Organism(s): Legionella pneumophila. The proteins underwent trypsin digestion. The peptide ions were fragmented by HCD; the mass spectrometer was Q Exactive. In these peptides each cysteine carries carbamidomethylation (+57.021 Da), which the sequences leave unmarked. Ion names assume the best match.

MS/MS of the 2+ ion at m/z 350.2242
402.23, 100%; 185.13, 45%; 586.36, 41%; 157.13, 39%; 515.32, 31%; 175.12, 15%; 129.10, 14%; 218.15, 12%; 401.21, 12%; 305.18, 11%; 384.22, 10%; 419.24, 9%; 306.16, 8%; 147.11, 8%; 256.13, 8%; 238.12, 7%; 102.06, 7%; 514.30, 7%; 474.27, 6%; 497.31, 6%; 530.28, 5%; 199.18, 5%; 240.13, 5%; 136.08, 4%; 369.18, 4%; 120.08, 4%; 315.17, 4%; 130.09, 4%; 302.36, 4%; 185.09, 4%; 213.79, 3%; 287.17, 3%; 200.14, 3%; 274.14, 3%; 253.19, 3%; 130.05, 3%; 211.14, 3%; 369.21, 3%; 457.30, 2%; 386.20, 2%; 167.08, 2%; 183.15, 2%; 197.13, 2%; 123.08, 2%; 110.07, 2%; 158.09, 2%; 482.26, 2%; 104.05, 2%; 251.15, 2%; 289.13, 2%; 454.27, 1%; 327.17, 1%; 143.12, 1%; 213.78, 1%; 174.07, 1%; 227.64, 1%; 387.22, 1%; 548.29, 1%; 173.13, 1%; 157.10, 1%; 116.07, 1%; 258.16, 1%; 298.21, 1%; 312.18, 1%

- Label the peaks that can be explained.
  m/z 129.10: y(1)-H2O
m/z 130.09: y(1)-NH3
m/z 147.11: y(1)
m/z 157.10: int(PS-CO)
m/z 157.13: a(2)
m/z 167.08: int(PS-H2O)
m/z 183.15: int(IP-CO)
m/z 185.09: int(PS)
m/z 185.13: b(2)
m/z 200.14: y(2)-H2O
m/z 211.14: int(IP)
m/z 218.15: y(2)
m/z 238.12: int(PSA-H2O)
m/z 256.13: int(PSA)
m/z 258.16: y(5)^2
m/z 287.17: y(3)-H2O
m/z 298.21: b(3)
m/z 305.18: y(3)
m/z 369.21: int(AIPS)
m/z 384.22: y(4)-H2O
m/z 402.23: y(4)
m/z 497.31: y(5)-H2O
m/z 515.32: y(5)
m/z 586.36: y(6)

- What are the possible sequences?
  #1 IAIPSAK, 99%